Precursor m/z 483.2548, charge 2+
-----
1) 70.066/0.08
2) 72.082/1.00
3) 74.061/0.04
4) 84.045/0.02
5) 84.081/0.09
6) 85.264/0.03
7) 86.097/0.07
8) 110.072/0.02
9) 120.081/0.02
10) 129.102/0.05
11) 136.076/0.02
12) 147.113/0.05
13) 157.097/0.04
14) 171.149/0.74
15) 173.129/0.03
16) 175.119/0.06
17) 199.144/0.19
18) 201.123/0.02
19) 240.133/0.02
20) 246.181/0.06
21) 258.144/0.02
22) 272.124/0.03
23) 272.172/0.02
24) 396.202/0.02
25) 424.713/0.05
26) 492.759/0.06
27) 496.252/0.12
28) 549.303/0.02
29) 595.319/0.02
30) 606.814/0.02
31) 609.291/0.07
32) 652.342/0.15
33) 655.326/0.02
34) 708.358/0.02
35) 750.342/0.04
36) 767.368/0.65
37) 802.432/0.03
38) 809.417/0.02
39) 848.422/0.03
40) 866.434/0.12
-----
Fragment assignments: 72.082 -> immonium V, 866.434 -> y8, 84.081 -> immonium K-NH3, 609.291 -> y5, 246.181 -> y2, 424.713 -> y8-H2O 2+, 129.102 -> a2, 147.113 -> y1, 74.061 -> immonium T, 157.097 -> b2, 848.422 -> y8-H2O, 802.432 -> y8-CH4SO, 708.358 -> y6, 258.144 -> b3, 396.202 -> y7-H2O 2+, 240.133 -> b3-H2O
Hits:
1. VGTVTM(+15.99)DVK (probable, 90%)
PTMs: oxidation on M6; Theoretical neutral mass: 964.4899 Da; Intensity explained: 41%; Cleavages seen: 6 of 8; Source protein: Large ribosomal subunit protein uL1 (rplA, A1B012); Organism: Paracoccus denitrificans; Observed mass: 964.495 Da; Order not fixed by the main ion series: T5-D7

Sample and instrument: The biological material was derived from Paracoccus denitrificans SD1. The enzyme used for digestion was trypsin. Acquisition details: instrument Orbitrap Exploris 480, fragmentation HCD.